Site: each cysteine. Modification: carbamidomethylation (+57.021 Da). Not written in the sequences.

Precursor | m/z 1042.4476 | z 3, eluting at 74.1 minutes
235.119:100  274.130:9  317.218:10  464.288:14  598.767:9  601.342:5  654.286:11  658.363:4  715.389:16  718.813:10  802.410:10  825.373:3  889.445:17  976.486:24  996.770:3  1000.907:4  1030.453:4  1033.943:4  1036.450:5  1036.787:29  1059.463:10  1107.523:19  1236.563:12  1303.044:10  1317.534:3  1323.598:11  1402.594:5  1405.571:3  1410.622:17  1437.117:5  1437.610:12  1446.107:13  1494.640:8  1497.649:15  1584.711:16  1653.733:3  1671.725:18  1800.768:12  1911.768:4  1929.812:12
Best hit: HPSSISSESFHEESSSSSEMSSSGGHFGLK, probability 0.99
Formula: C129H193N37O52S | Monoisotopic mass: 3124.3316 Da | Precursor error: -3.4 ppm | Share of listed intensity explained: 93% | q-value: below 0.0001 | Source protein: Seminal vesicle secretory protein 5 (Svs5, P30933) | Species: Mus musculus | Residues the ladder does not order: S4-E8, S9-F10, G28-K30
Annotation:
235.12 → b2
317.22 → y3
464.29 → y4
598.77 → b11++
601.34 → y5
654.29 → b12-H2O++
658.36 → y6
715.39 → y7
718.81 → b13-H2O++
802.41 → y8
825.37 → b8
889.45 → y9
976.49 → y10
1000.91 → b19-H2O++
1033.94 → y20++
1036.45 → precursor-H2O+++
1036.79 → precursor-NH3+++
1059.46 → b10
1107.52 → y11
1236.56 → y12
1323.60 → y13
1402.59 → y27++
1410.62 → y14
1437.12 → y28-H2O++
1437.61 → y28-NH3++
1446.11 → y28++
1494.64 → y29++
1497.65 → y15
1584.71 → y16
1653.73 → y17-H2O
1671.73 → y17
1800.77 → y18
1911.77 → y19-H2O
1929.81 → y19

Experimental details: The sample was prepared from Mus musculus. The sample: material: inferior vena cava tissue; time: postoperative day 7. Enzymatic digestion was performed using trypsin. Spectrometer: Q Exactive HF.